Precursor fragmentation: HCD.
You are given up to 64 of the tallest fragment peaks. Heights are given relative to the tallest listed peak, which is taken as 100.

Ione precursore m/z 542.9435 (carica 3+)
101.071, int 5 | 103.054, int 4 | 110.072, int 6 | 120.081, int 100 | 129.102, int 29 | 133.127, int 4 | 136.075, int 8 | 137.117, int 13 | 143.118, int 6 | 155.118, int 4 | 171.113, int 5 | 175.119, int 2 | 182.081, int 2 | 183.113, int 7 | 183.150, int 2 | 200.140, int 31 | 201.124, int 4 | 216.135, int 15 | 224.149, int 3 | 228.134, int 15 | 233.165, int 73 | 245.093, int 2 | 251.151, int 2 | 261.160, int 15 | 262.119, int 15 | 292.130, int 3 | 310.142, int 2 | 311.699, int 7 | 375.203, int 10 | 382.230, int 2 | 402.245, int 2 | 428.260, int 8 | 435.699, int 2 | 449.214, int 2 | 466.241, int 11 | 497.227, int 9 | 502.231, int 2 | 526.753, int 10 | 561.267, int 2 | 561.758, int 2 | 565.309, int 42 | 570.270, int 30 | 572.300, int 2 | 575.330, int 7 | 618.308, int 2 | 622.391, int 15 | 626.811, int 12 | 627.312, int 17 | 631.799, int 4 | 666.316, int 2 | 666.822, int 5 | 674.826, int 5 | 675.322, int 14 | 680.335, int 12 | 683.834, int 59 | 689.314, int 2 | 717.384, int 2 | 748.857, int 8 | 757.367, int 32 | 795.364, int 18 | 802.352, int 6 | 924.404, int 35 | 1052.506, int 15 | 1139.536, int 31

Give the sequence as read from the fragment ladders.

The precursor m/z of 542.9435 at charge 3+ translates to a neutral mass of 1625.809 Da.

Stepping through the y ions from the C-terminus, beginning from water plus a proton (19.018):
y1 182.081: +163.063 = Y
y2 310.142: +128.061 = Q
y3 466.241: +156.099 = R
y4 565.309: +99.068 = V
y5 680.335: +115.026 = D
y6 795.364: +115.029 = D
y7 924.404: +129.040 = E
y8 1052.506: +128.102 = K
y9 1139.536: +87.030 = S
Taking the last y ion from MH+ leaves 487.28 = a gap, not read here

Reading from the N-terminal end, the b series starts at a proton (1.007):
b2 261.160: +260.153 = a gap consistent with F + L/I
b3 375.203: +114.043 = N

Given the precursor mass, the b ion at 375.203 and the y ion at 1139.536 break bonds that are 113.08 apart: L/I

Together the steps give [260.153 Da]NLSKEDDVRQY, with each open stretch written as its mass. Leu and Ile weigh the same, so both are written L.

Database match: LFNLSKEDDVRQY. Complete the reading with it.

LF accounts for the 260.153 gap (calc. 260.152).
Its calculated mass is 1625.805 Da, and the precursor gives 1625.809.

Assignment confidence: very strong
Assigned peaks:
ion	m/z
imm(F)	120.08
a2	233.17
y11++	683.83
y4	565.31
y7	924.40
y12++	757.37
int NL-CO	200.14
y9	1139.54
y9++	570.27
y6	795.36
y10++ isotope	627.31
b2	261.16
int FN	262.12
int NL	228.13
int SK	216.14
y8	1052.51
y11-NH3++	675.32
y5	680.34
y10++	626.81
y3	466.24
y8++	526.75
b3	375.20
imm(Y)	136.08
y12-NH3++	748.86
int LS-H2O	183.11
y11-H2O++	674.83
imm(Q)	101.07
int LS	201.12
y2-H2O	292.13
y9-NH3++	561.76
y9-H2O++	561.27
y1	182.08
y3-NH3	449.21
y2	310.14